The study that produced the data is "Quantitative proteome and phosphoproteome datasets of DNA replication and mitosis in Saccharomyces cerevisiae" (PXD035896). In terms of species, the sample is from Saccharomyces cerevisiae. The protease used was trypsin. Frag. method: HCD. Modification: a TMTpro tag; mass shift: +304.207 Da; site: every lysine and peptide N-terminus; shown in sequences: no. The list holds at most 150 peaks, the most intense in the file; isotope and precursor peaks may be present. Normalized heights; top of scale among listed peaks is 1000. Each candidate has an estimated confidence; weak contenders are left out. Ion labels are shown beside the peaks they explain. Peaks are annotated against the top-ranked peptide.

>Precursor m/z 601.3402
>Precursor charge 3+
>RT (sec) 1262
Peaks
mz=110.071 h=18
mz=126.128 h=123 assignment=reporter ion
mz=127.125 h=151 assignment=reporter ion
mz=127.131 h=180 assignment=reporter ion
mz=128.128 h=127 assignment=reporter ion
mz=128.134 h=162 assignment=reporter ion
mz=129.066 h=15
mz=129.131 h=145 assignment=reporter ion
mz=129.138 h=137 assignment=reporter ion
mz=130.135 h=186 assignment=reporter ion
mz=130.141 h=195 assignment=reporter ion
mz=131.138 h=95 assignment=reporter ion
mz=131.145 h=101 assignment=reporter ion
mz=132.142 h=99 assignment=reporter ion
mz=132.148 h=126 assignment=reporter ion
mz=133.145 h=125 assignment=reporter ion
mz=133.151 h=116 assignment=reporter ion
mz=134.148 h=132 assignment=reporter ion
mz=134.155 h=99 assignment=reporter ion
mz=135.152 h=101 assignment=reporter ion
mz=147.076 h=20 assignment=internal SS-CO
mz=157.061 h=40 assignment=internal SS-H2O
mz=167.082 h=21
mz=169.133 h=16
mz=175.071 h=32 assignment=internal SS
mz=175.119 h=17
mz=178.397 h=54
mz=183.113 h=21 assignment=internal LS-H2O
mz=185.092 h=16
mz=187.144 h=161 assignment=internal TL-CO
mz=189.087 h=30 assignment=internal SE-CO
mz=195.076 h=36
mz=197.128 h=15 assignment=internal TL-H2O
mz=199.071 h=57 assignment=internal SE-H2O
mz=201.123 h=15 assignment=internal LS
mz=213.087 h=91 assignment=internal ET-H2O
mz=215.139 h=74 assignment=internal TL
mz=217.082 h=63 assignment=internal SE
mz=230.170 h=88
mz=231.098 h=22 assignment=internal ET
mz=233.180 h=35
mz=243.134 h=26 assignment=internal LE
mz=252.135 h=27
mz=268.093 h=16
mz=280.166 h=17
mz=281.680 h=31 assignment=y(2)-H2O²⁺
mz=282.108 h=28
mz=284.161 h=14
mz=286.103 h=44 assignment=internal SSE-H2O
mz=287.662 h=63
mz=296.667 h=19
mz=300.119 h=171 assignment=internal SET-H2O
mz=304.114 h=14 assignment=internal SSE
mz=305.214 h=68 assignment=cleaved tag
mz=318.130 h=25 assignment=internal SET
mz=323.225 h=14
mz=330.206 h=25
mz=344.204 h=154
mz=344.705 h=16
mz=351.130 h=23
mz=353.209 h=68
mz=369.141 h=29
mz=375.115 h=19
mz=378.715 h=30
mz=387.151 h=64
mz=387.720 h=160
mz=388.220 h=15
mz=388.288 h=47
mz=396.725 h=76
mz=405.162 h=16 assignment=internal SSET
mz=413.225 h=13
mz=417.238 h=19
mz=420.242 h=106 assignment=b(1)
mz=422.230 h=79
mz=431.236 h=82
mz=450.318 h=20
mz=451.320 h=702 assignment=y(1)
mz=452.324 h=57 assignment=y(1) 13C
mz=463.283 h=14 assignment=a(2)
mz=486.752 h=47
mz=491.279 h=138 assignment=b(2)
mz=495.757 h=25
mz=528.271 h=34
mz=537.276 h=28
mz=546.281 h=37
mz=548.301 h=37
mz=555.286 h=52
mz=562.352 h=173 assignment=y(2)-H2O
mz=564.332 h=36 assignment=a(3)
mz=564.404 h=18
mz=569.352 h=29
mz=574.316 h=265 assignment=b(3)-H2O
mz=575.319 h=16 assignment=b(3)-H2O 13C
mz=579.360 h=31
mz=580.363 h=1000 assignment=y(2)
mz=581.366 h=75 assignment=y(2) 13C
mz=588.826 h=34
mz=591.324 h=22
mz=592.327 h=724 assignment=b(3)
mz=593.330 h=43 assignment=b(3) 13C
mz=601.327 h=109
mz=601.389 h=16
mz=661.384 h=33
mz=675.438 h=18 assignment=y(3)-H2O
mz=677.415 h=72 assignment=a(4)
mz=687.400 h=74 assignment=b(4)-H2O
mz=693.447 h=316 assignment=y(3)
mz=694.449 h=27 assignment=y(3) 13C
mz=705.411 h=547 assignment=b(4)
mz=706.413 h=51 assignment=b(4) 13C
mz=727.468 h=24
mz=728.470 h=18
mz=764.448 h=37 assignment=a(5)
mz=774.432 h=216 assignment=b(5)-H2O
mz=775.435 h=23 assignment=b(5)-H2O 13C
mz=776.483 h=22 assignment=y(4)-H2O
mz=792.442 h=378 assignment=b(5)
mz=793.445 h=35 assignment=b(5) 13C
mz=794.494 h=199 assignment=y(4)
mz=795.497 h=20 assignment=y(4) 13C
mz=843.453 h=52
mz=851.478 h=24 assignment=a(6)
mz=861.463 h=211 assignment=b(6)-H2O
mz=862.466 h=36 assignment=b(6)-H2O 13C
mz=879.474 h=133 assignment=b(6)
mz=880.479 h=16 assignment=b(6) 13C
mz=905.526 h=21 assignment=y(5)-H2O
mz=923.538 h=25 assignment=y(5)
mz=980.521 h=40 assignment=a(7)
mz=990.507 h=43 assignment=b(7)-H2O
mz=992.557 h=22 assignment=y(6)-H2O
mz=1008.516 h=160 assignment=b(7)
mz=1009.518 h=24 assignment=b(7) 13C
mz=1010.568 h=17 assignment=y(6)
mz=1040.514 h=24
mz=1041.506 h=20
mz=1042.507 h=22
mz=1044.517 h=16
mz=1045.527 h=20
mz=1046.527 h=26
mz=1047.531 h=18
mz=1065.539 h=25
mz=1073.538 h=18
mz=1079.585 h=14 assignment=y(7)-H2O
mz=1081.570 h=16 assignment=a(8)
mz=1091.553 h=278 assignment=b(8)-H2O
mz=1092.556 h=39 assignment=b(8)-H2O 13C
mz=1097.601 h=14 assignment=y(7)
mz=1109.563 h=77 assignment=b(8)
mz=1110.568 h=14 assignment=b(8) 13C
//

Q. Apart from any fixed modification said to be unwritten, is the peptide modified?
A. No modifications to list.

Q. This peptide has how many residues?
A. Its length is 11 residues.

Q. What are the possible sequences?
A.
* DATLSSETLEK, probability 0.99

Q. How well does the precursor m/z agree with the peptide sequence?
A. Expected m/z 601.3395; deviation +1.2 ppm.

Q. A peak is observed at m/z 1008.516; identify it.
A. That peak, m/z 1008.516, is b(7): the first 7 residues (DATLSSE), charge 1+.

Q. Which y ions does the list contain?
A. y1, y2, y3, y4, y5, y6 and y7.

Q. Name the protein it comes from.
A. Succinate dehydrogenase assembly factor 3, mitochondrial (SDH7, Q04401), residues 86 to 96.